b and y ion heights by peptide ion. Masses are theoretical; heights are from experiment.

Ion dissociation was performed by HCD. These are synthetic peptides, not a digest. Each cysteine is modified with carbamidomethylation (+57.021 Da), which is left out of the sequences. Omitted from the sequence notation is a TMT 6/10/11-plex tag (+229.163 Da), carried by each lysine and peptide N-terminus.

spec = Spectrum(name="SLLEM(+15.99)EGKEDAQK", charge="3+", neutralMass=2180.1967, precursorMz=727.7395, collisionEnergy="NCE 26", mz=[317.202, 376.276, 430.286, 543.370, 575.371, 617.364, 672.413, 681.889, 690.398, 746.410, 755.403, 803.924, 819.924, 876.466], intensity=[125, 250, 125, 125, 999, 749, 250, 250, 125, 250, 250, 999, 125, 125], annotation=["b1", "y1", "b2", "b3", "y3", "y7²⁺", "b4", "b8²⁺", "y4", "b9²⁺", "y9²⁺", "b10²⁺", "y10²⁺", "y11²⁺"])

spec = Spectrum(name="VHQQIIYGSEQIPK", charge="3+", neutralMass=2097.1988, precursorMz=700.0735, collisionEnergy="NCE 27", mz=[237.168, 361.711, 376.276, 418.253, 466.298, 473.328, 474.795, 556.327, 575.819, 584.837, 586.413, 594.356, 628.353, 692.875, 714.471, 722.415, 756.904, 813.446, 835.499, 843.514, 930.546, 948.583, 987.567, 1111.646, 1150.631, 1168.668, 1263.715, 1384.742], intensity=[70, 230, 50, 340, 30, 999, 240, 100, 10, 70, 100, 30, 50, 120, 70, 30, 330, 80, 70, 20, 30, 100, 60, 30, 40, 10, 10, 10], annotation=["y2²⁺", "b4²⁺", "y1", "b5²⁺", "b2", "y2", "b6²⁺", "b7²⁺", "y8²⁺", "b8²⁺", "y3", "b3", "b9²⁺", "b10²⁺", "y4", "b4", "b11²⁺", "b12²⁺", "b5", "y5", "y6", "b6", "y7", "b7", "y8", "b8", "y9", "b10"])

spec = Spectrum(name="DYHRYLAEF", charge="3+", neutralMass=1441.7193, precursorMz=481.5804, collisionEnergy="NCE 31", mz=[166.086, 323.163, 345.197, 401.214, 482.746, 508.260, 539.288, 574.806, 639.327, 645.319, 798.414, 964.484, 1077.568], intensity=[539, 10, 190, 220, 250, 60, 729, 969, 999, 40, 30, 20, 20], annotation=["y1", "b3²⁺", "b1", "b4²⁺", "b5²⁺", "b2", "b6²⁺", "b7²⁺", "b8²⁺", "b3", "y6", "b5", "b6"])

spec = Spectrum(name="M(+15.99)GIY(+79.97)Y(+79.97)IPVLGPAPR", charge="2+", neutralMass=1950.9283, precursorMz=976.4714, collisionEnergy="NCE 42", mz=[175.119, 272.172, 343.209, 377.206, 440.262, 497.283, 547.311, 610.367, 709.436, 790.341, 806.488, 919.572, 1033.370], intensity=[589, 599, 150, 210, 470, 789, 100, 669, 120, 110, 999, 210, 120], annotation=["y1", "y2", "y3", "b1", "y4", "y5", "b3", "y6", "y7", "b4", "y8", "y9", "b5"])

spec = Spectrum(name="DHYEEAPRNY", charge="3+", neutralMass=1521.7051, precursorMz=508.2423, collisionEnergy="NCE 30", mz=[182.081, 241.632, 275.143, 296.124, 310.661, 323.163, 345.197, 387.685, 452.206, 482.256, 487.724, 521.235, 549.278, 589.765, 614.301, 620.315, 645.319, 671.323, 749.358, 774.362, 878.400, 903.405, 974.442, 1041.464], intensity=[40, 190, 70, 10, 20, 240, 140, 579, 460, 999, 180, 30, 450, 10, 10, 260, 70, 20, 400, 30, 250, 20, 10, 30], annotation=["y1", "b2²⁺", "y4²⁺", "y2", "y5²⁺", "b3²⁺", "b1", "b4²⁺", "b5²⁺", "b2", "b6²⁺", "y8²⁺", "y4", "y9²⁺", "b8²⁺", "y5", "b3", "b9²⁺", "y6", "b4", "y7", "b5", "b6", "y8"])

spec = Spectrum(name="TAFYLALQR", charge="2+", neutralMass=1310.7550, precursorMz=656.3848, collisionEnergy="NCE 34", mz=[175.119, 303.178, 331.218, 402.255, 416.262, 487.299, 549.323, 600.383, 712.387, 763.446, 825.471, 896.508, 910.515, 981.552, 1009.592, 1137.651], intensity=[999, 100, 490, 360, 90, 140, 360, 150, 599, 210, 480, 769, 270, 410, 290, 190], annotation=["y1", "y2", "b1", "b2", "y3", "y4", "b3", "y5", "b4", "y6", "b5", "b6", "y7", "y8", "b7", "b8"])

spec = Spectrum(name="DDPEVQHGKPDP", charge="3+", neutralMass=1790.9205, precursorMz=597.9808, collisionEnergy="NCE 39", mz=[116.071, 231.098, 328.150, 345.197, 440.248, 460.224, 504.277, 525.756, 553.811, 554.267, 557.277, 618.333, 666.859, 686.319, 724.373, 732.896, 742.430, 785.388, 879.489, 913.446], intensity=[80, 60, 90, 170, 100, 999, 20, 50, 10, 90, 140, 20, 50, 689, 20, 40, 160, 270, 70, 230], annotation=["y1", "y2", "y3", "b1", "y6²⁺", "b2", "y7²⁺", "b7²⁺", "y8²⁺", "b8²⁺", "b3", "y9²⁺", "y10²⁺", "b4", "y11²⁺", "b9²⁺", "y5", "b5", "y6", "b6"])

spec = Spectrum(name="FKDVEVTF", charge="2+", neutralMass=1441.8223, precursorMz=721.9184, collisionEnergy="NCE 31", mz=[166.086, 267.134, 377.239, 474.800, 539.321, 588.855, 639.379, 734.497, 849.523, 948.592, 1066.598, 1077.635, 1176.703], intensity=[40, 110, 30, 110, 999, 569, 360, 10, 50, 20, 20, 110, 50], annotation=["y1", "y2", "b1", "b4²⁺", "b5²⁺", "b6²⁺", "b7²⁺", "b2", "b3", "b4", "y7", "b5", "b6"])

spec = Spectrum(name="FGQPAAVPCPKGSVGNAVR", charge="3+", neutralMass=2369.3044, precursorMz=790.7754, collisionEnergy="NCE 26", mz=[175.119, 377.239, 434.260, 516.289, 562.319, 607.364, 687.380, 730.409, 735.906, 759.411, 785.440, 801.446, 806.458, 820.959, 856.477, 900.514, 905.004, 997.544, 1013.551, 1098.604, 1157.598, 1213.721, 1373.752, 1470.805, 1809.000], intensity=[454, 136, 227, 45, 999, 272, 45, 318, 636, 454, 227, 636, 45, 45, 45, 454, 227, 45, 45, 91, 45, 227, 45, 545, 45], annotation=["y1", "b1", "b2", "y5", "b3", "y10²⁺", "y11²⁺", "b5", "y12²⁺", "y8", "y13²⁺", "b6", "b11²⁺", "y14²⁺", "y15²⁺", "b7", "y16²⁺", "y18²⁺", "b16²⁺", "b18²⁺", "b9", "y10", "y11", "y12", "y16"])

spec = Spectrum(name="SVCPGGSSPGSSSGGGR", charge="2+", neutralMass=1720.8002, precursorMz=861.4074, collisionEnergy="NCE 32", mz=[175.119, 317.202, 346.183, 416.271, 433.215, 573.760, 576.301, 653.776, 730.376, 761.354, 787.397, 848.386, 874.429, 935.418, 961.461, 992.439, 1049.461, 1146.513, 1202.567, 1306.544, 1405.612, 1547.696], intensity=[110, 390, 50, 480, 60, 60, 799, 100, 60, 290, 60, 120, 150, 70, 320, 60, 90, 999, 50, 500, 190, 50], annotation=["y1", "b1", "y4", "b2", "y5", "y14²⁺", "b3", "y15²⁺", "b5", "y9", "b6", "y10", "b7", "y11", "b8", "y12", "y13", "y14", "b11", "y15", "y16", "b16"])